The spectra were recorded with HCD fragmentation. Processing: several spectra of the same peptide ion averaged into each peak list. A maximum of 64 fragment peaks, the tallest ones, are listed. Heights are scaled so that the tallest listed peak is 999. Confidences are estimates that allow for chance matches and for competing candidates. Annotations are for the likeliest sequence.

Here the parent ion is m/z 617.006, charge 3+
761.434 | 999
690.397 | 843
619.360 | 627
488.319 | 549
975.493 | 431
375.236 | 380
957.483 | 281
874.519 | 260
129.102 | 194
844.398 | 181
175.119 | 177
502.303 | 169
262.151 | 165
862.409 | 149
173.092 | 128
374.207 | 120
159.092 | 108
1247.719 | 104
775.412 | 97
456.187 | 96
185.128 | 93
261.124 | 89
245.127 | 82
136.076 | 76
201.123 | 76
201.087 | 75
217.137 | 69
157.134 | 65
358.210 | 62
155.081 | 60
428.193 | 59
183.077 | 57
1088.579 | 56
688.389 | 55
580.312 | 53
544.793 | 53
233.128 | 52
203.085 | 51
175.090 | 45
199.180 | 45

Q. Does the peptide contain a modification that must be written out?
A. No modifications to list.

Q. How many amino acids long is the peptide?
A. 16 residues in total.

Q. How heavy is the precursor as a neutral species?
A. Using (m/z − 1.00728) × 3, the mass is 1847.996 Da.

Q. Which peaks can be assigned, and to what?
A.
| m/z | ion |
|---|---|
| 175.119 | y1 +R |
| 262.151 | y2 +S |
| 375.236 | y3 +L |
| 488.319 | y4 +I |
| 619.360 | y5 +M |
| 690.397 | y6 +A |
| 761.434 | y7 +A |
| 874.519 | y8 +I |
| 1247.719 | y11 +PYI |
| 201.087 | b2 +EA |
| 862.409 | b7 |
| 975.493 | b8 +I |
| 1088.579 | b9 +I |
| 544.793 | b9++ |
| 580.312 | b10++ +A |
| 245.127 | y2-NH3 |
| 358.210 | y3-NH3 |
| 183.077 | b2-H2O |
| 456.187 | b4-H2O |
| 844.398 | b7-H2O |
| 957.483 | b8-H2O |
| 173.092 | a2 |
| 157.134 | internal IA-CO |
| 175.090 | internal AM-CO |
| 185.128 | internal IA |
| 201.123 | internal LS |
| 203.085 | internal AM |
| 233.128 | internal PY-CO |
| 261.124 | internal PY |
| 374.207 | internal PYI |
| 502.303 | internal KPYI |
| 136.076 | Y immonium |
| 159.092 | W immonium |

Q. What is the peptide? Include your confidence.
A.
1. EASWKPYIIAAMILSR | 99%